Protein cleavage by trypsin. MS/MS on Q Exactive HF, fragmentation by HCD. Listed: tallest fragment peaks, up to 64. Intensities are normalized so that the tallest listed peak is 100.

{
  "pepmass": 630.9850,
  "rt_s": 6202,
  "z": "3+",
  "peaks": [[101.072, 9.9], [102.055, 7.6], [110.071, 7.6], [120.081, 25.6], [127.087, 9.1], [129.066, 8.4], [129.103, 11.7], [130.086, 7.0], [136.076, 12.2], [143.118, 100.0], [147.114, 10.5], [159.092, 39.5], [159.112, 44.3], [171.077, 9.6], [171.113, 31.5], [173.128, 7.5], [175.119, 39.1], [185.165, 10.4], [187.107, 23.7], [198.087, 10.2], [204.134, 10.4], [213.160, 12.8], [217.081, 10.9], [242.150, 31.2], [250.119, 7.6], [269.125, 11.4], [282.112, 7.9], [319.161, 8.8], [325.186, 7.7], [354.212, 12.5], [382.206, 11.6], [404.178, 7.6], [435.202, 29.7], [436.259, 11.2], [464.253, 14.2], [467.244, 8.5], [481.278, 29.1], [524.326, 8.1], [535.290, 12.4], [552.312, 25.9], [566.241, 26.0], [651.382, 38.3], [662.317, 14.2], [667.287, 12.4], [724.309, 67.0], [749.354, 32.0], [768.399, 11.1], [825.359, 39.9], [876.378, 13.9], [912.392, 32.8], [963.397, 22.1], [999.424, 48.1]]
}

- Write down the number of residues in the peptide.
  Length: 18 residues.

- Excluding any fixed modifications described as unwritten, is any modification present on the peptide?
  Modifications to report: none.

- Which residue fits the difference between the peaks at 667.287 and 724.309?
  The difference is 57.022, which corresponds to glycine (G), residue mass 57.021.

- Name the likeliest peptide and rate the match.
  1. AVGPNLVLQSSTGTMMER, near certain, 99%

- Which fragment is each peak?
  143.118 a2; 724.309 y6; 999.424 y9; 825.359 y7; 175.119 y1; 651.382 b7; 912.392 y8; 171.113 b2; 242.150 int LQ; 435.202 y3; 566.241 y4; 552.312 b6; 213.160 int LV; 535.290 b6-NH3; 667.287 y5; 382.206 int GPNL; 269.125 int GPN; 185.165 int LV-CO; 101.072 imm Q; 325.186 b4; 102.055 imm E; 404.178 y7-H2O^2

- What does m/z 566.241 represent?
  It is y4 at m/z 566.241: the last 4 residues (MMER), charge 1+.

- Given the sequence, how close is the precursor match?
  With a calculated m/z of 630.9852, the error comes to -0.4 ppm.

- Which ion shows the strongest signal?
  The ion a2 gives the peak at m/z 143.118; it corresponds to the first 2 residues (AV), charge 1+, minus CO.